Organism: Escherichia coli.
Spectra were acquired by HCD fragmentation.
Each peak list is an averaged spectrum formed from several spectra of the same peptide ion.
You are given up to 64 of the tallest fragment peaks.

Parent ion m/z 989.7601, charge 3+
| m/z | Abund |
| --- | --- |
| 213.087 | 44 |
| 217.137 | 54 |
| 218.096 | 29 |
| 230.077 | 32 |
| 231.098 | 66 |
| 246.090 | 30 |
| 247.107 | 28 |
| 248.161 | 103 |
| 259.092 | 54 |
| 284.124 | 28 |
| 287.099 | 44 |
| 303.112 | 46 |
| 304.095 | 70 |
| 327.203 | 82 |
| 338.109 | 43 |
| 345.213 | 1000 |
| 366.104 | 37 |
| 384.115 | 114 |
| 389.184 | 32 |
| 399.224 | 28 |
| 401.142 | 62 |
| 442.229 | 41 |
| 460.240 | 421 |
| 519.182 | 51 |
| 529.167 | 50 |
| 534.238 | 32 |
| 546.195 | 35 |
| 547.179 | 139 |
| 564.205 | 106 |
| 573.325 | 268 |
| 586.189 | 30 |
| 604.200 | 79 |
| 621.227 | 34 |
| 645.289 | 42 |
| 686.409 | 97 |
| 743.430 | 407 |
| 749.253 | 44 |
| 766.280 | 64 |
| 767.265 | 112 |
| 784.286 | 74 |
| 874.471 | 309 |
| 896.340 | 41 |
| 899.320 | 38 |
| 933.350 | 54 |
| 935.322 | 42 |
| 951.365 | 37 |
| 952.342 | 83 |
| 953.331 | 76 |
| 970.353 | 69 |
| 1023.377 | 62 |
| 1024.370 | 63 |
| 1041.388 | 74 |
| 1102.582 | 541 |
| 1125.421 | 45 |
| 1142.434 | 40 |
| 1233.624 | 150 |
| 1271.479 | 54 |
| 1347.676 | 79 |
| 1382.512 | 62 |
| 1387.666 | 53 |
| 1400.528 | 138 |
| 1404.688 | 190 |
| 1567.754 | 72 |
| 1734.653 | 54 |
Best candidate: GGDGNYGYN[+0.9840]AATEEYGNMIDMGILDPTK - almost certain
Bond coverage: 23 of 27
Source protein: Chaperonin GroEL (groEL, P0A6F5)
Residues: 471-498
Labelled peaks: internal-DP = 213.087, internal-NM-28 = 218.096, b3 = 230.077, internal-TE = 231.098, internal-NM = 246.090, y2 = 248.161, internal-EE = 259.092, b4 = 287.099, internal-GNM = 303.112, internal-DMG = 304.095, y3-18 = 327.203, y3 = 345.213, b5-17 = 384.115, internal-GILD = 399.224, b5 = 401.142, y4-18 = 442.229, y4 = 460.240, b6-18 = 546.195, b6-17 = 547.179, b6 = 564.205, y5 = 573.325, b7-17 = 604.200, b7 = 621.227, y6 = 686.409, y7 = 743.430, b8-18 = 766.280, b8-17 = 767.265, b8 = 784.286, y8 = 874.471, b9 = 899.320, b10-18 = 952.342, b10-17 = 953.331, b10 = 970.353, b11-18 = 1023.377, b11-17 = 1024.370, b11 = 1041.388, y10 = 1102.582, b12-17 = 1125.421, b12 = 1142.434, y11 = 1233.624, b13 = 1271.479, y12 = 1347.676, b14-18 = 1382.512, y13-17 = 1387.666, b14 = 1400.528, y13 = 1404.688, y14 = 1567.754, b17 = 1734.653